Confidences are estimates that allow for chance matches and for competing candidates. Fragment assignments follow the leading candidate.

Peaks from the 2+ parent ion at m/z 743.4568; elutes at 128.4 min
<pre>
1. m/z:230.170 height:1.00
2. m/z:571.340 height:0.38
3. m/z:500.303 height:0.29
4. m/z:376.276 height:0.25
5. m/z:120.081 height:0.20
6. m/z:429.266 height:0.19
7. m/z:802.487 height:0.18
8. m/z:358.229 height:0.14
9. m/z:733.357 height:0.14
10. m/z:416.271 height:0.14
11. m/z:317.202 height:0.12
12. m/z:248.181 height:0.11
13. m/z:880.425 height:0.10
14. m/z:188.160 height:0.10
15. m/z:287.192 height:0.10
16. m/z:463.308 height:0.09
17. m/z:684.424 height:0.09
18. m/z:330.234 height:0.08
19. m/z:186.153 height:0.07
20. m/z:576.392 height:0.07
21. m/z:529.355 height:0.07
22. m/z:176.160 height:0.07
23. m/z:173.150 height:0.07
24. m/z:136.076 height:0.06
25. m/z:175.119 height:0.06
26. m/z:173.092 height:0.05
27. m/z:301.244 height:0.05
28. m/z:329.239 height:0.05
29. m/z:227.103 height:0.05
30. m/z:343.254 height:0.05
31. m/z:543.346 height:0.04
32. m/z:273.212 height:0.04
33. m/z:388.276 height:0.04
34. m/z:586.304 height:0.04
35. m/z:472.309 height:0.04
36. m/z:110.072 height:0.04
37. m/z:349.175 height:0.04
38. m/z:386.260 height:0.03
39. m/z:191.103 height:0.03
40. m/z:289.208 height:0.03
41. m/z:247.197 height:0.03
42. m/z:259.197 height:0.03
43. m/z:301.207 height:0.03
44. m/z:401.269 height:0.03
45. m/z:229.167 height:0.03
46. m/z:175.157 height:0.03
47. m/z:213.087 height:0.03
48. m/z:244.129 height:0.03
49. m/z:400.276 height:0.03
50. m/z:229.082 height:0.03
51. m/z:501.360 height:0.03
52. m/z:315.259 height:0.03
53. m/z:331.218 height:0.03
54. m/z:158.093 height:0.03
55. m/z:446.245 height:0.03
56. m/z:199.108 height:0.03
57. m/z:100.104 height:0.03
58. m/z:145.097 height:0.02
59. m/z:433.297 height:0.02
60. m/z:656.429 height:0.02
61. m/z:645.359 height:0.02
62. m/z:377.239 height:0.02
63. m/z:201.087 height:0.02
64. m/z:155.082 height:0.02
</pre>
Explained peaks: y1 = 376.276, y2 = 463.308, y3 = 576.392, y5 = 802.487, b1 = 287.192, b2 = 358.229, b3 = 429.266, b4 = 500.303, b5 = 571.340, b6 = 684.424, a1 = 259.197, a2 = 330.234, a3 = 401.269, a4 = 472.309, a5 = 543.346, a6 = 656.429, intact tag = 230.170
Match: (+229.16)-GAAAAIPELSK(+229.16) [0.99]
Calculated mass: 1484.8968 Da
Error: +1.5 ppm
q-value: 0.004
Source protein: Light harvesting protein (Lhcf27, R1EGM0)
Position in protein: 230-240
Protein's organism: Emiliania huxleyi
Specificity: one end was not made by the enzyme
Residues whose order the peaks leave open: P7-E8

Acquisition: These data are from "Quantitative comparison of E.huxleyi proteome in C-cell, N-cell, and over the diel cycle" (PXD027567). Organism(s): Emiliania huxleyi. Peptides were generated by digestion with trypsin. Mass spectrometer: Q Exactive HF. Fragmentation method: HCD.